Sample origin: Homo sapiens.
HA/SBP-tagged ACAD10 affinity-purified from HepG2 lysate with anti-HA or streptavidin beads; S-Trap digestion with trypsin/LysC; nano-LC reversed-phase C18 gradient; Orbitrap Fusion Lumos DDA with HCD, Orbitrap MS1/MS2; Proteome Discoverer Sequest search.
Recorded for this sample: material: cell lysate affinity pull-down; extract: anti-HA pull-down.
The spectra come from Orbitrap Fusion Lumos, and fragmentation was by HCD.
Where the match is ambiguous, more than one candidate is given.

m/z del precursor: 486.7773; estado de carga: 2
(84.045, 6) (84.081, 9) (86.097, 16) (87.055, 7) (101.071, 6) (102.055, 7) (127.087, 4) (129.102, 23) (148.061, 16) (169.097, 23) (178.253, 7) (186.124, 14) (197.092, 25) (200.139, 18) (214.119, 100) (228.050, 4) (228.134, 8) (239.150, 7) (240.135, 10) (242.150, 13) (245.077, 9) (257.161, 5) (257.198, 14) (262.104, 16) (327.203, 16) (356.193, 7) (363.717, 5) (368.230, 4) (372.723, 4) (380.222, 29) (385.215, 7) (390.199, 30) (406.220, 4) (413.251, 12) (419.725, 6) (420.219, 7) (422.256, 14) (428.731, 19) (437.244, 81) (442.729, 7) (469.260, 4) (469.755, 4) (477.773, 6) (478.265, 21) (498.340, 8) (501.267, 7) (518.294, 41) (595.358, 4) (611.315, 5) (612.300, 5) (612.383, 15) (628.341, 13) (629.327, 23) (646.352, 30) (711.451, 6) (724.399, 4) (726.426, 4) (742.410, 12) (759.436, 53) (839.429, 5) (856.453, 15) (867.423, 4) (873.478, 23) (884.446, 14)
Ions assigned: 148.061 y1, 262.104 y2, 390.199 y3, 518.294 y4, 646.352 y5, 759.436 y6, 380.222 y6++, 873.478 y7, 437.244 y7++, 214.119 b2, 327.203 b3, 711.451 b6, 413.251 b7++, 245.077 y2-NH3, 501.267 y4-NH3, 628.341 y5-H2O, 629.327 y5-NH3, 742.410 y6-NH3, 856.453 y7-NH3, 428.731 y7-NH3++, 197.092 b2-NH3, 186.124 a2, 477.773 parent-H2O++, 478.265 parent-NH3++, 200.139 NL-CO internal, 228.134 NL internal, 242.150 LQ internal, 257.161 QK internal, 257.198 KK internal, 356.193 NLQ internal, 498.340 LQKK internal, 84.045 imm E-H2O, 84.081 imm K-NH3, 86.097 imm L/I, 87.055 imm N, 101.071 imm Q, 102.055 imm E
Leading candidate: VNLQKKNE (prob. 99%)
Elemental formula: C41H73N13O14 | Mass error: +0.1 ppm | Bonds covered: 7 of 7 | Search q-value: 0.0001 | Neutral mass: 971.540 Da